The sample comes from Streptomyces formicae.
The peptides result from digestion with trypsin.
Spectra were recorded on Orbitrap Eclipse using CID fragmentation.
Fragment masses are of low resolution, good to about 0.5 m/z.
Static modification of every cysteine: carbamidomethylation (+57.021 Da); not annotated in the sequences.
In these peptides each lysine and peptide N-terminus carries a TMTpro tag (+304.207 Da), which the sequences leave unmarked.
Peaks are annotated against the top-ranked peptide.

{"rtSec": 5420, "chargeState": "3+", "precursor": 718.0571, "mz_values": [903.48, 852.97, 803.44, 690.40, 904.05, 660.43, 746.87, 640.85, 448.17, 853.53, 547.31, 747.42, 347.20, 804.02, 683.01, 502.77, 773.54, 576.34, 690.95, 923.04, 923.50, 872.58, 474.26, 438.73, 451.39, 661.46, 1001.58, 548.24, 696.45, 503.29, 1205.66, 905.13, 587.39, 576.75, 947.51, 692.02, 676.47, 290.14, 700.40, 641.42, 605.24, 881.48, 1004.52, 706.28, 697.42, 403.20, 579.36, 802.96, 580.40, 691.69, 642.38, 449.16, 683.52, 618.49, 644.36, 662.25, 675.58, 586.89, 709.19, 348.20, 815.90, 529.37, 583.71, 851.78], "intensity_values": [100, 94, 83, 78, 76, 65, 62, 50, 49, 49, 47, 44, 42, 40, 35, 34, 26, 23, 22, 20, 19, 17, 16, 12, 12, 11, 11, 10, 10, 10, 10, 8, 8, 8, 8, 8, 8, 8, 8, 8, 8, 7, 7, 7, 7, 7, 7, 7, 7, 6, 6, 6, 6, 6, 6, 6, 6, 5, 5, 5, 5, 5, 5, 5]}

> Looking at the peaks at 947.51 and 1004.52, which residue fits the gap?
The difference is 57.01, which corresponds to glycine (G), residue mass 57.02.

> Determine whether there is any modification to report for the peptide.
The answer is no.

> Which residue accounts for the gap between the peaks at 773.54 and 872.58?
For a gap of 99.04, the match is valine (V), with residue mass 99.07.

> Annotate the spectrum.
y2 at 290.14, y3 at 347.20, y4 at 448.17, y4 13C at 449.16, b7 2+ at 474.26, y5-H2O at 529.37, y5 at 547.31, y5 13C at 548.24, b9 2+ at 576.34, b3-H2O at 587.39, b10 2+ at 640.85, y6 at 660.43, y6 13C at 661.46, b4 at 676.47, b11 2+ at 690.40, b12 2+ at 746.87, y7 at 773.54, b13 2+ at 803.44, b14 2+ at 852.97, y8 at 872.58, b15 2+ at 903.48, b16-H2O 2+ at 923.04, b7 at 947.51, y9 at 1001.58, b8 at 1004.52, y11 at 1205.66

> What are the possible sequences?
ATQAEAAGFEVLIVTGDR (near certain, 99%)

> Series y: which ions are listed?
y2, y3, y4, y5, y6, y7, y8, y9 and y11.

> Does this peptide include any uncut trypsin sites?
Zero missed sites.

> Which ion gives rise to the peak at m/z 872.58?
The signal at m/z 872.58 corresponds to y8, namely the last 8 residues (VLIVTGDR), charge 1+.

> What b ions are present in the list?
b4, b7, b8, b9, b10, b11, b12, b13, b14 and b15.